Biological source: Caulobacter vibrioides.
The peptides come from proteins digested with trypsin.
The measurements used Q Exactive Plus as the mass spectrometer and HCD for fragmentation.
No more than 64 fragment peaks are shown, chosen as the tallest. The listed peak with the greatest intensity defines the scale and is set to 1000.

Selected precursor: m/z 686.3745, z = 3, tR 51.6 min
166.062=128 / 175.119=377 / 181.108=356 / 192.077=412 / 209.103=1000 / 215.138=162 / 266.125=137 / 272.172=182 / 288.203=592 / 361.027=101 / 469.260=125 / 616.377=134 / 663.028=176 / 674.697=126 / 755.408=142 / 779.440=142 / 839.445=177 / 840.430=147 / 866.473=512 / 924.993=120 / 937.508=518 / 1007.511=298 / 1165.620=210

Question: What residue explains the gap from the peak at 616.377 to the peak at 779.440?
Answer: Gap 163.063: tyrosine (Y), residue mass 163.063.

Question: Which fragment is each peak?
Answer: [(175.12, "y1"), (181.11, "a2"), (209.10, "b2"), (215.14, "IT internal"), (266.13, "b3"), (288.20, "y2"), (469.26, "y8++"), (616.38, "y5"), (779.44, "y6"), (866.47, "y7"), (937.51, "y8"), (1007.51, "b10"), (1165.62, "y10")]

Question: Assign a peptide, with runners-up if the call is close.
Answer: AHGGLITLEDLASYKAEIR (0.99)

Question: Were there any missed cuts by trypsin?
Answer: 1 missed: after K15.